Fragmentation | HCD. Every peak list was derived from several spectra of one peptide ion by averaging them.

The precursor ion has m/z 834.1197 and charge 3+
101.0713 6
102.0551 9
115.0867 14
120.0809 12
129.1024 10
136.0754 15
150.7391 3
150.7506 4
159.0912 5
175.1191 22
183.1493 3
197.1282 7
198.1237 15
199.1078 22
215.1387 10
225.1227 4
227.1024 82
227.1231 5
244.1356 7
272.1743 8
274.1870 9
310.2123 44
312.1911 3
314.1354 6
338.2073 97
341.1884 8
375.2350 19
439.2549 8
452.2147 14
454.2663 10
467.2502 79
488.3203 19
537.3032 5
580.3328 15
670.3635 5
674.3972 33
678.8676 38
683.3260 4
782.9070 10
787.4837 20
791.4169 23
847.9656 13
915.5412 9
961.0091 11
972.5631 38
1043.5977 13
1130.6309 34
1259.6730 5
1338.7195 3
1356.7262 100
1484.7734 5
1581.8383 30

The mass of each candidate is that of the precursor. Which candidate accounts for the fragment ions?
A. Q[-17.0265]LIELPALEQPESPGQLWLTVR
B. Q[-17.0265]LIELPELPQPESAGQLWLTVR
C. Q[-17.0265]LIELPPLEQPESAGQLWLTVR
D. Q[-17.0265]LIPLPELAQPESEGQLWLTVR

B (Q[-17.0265]LIELPELPQPESAGQLWLTVR).

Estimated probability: 0.99
Peak annotations: 101.07 is immonium Q, 102.06 is immonium E, 159.09 is immonium W, 175.12 is y1+, 197.13 is a2+, 199.11 is internal PE-CO, 215.14 is internal LT, 225.12 is b2+, 227.10 is internal PE, 274.19 is y2+, 310.21 is a3+, 314.14 is internal PES, 338.21 is b3+, 375.24 is y3+, 439.25 is a4+, 452.21 is internal PQPE, 467.25 is b4+, 488.32 is y4+, 580.33 is b5+, 674.40 is y5+, 678.87 is y12++, 782.91 is y14-NH3++, 787.48 is y6+, 791.42 is y14++, 847.97 is y15++, 915.54 is y7+, 961.01 is y17++, 972.56 is y8+, 1043.60 is y9+, 1130.63 is y10+, 1259.67 is y11+, 1338.72 is y12-H2O+, 1356.73 is y12+, 1484.77 is y13+, 1581.84 is y14+